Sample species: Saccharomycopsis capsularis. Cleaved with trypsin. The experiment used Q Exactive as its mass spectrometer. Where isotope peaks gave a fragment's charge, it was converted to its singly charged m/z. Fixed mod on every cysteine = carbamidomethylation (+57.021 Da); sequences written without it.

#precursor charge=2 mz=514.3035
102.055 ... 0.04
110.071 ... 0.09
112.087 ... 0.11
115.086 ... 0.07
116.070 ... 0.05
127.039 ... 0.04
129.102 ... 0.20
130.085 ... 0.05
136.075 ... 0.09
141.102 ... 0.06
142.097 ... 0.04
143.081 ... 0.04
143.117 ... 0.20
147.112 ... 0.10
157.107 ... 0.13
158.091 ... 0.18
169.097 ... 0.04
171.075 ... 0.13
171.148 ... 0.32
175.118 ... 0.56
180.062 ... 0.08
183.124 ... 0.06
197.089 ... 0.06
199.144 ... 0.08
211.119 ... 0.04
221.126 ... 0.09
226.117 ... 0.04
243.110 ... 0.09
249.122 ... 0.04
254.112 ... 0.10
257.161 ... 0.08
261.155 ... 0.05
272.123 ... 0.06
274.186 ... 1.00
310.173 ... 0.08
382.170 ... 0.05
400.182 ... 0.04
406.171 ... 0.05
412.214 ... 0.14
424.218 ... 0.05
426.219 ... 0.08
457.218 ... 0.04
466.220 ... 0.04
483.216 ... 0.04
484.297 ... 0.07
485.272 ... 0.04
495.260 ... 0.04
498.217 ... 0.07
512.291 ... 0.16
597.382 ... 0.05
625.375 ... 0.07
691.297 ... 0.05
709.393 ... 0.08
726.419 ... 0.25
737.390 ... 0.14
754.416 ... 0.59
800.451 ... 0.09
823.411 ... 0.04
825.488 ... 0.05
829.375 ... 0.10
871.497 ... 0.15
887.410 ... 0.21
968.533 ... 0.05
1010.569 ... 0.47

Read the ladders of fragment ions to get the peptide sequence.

Converting the precursor at m/z 514.3035 (2+) to neutral mass gives 1026.592 Da.

Start at 19.018 (water plus a proton) and follow the y series from the C-terminus:
y1 175.118: +156.100 = R
y2 274.186: +99.068 = V
y? 800.451: +526.265 = an unassigned stretch
y? 871.497: +71.046 = A
End of the y ladder to MH+: 156.10 = R

b ladder from the N-terminus, baseline proton = 1.007:
b? 512.291: +511.284 = an unassigned stretch
b? 625.375: +113.084 = L/I
b? 754.416: +129.041 = E
MH+ - H2O - last b ion: 255.17 = maybe R + V; order not shown

From b 512.291, y 800.451 and the neutral mass: 284.14 = maybe F + H; order not shown

Putting the steps together: RA[284.14]LEVR. This is not a full sequence. L stands for leucine or isoleucine, which have the same mass.

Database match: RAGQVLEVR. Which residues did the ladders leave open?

The gap of 284.14 is GQV, calculated 284.148.
Its calculated mass is 1026.593 Da, and the precursor gives 1026.592.

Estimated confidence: 0.99
Peak identities: 102.055 imm. E, 112.087 imm. R-NH3, 157.107 y1-H2O, 158.091 y1-NH3, 175.118 y1, 211.119 b2-NH3, 257.161 y2-NH3, 274.186 y2, 484.297 a5, 495.260 b5-NH3, 512.291 b5, 597.382 a6, 625.375 b6, 726.419 a7, 737.390 b7-NH3, 754.416 b7, 800.451 y7, 871.497 y8